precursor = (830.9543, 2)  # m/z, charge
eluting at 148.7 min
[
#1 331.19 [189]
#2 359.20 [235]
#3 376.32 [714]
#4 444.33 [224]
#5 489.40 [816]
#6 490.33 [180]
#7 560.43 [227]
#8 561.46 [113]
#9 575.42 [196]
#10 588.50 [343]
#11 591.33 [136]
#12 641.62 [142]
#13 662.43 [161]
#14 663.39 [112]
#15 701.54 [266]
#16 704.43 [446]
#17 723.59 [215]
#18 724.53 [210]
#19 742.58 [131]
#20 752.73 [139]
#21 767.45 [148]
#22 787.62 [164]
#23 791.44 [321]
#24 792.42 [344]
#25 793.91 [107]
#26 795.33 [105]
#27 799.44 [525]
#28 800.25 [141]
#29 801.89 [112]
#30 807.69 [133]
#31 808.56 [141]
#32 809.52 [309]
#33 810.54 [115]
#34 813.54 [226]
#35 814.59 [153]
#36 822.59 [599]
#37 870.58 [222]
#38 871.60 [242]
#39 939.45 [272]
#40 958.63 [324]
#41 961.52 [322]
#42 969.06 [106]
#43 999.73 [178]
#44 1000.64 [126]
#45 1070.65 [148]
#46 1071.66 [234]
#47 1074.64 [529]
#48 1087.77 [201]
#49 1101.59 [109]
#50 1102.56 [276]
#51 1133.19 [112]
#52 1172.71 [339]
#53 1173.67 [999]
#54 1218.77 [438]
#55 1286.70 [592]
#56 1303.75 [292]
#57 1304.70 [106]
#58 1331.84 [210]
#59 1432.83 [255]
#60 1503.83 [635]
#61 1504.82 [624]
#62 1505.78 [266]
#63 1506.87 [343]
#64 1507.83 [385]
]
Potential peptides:
1. [+229.1629]-EMTAEFYALK[+229.1629], 0.99
Modified residues: a TMT 6/10/11-plex tag on the N-terminus and a TMT 6/10/11-plex tag on K10 | Theoretical neutral mass: 1659.8948 Da | Intensity explained: 24% | Backbone bonds with an ion: 8 of 9 | Source protein: Transformation/transcription domain-associated protein (TRRAP, Q9Y4A5) | Residues: 3116-3125 | Precursor neutral mass: 1659.894 Da
Matched peaks:
489.40 y_2
376.32 y_1
1172.71 b_8
791.44 b_5
359.20 b_1
560.43 y_3
870.58 y_5
723.59 y_4
331.19 a_1
999.73 y_6
662.43 b_4
1070.65 y_7
591.33 b_3
1000.64 y_6 isotope
561.46 y_3 isotope
1101.59 b_7

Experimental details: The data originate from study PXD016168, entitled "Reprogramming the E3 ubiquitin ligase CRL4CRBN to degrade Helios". Species sampled: Homo sapiens. Sample details: run type: fraction series; strain: Jurkat; material: cells; health: T-cell acute lymphoblastic leukemia cell line; time: 4 hours; tmt channels: vehicle (DMSO) x3, ALV1 1 µM, ALV2 1 µM; fraction: 24. The proteins underwent trypsin digestion. Which instrument and fragmentation? Orbitrap Fusion Lumos and CID. Fragment masses are of low resolution, good to about 0.5 m/z.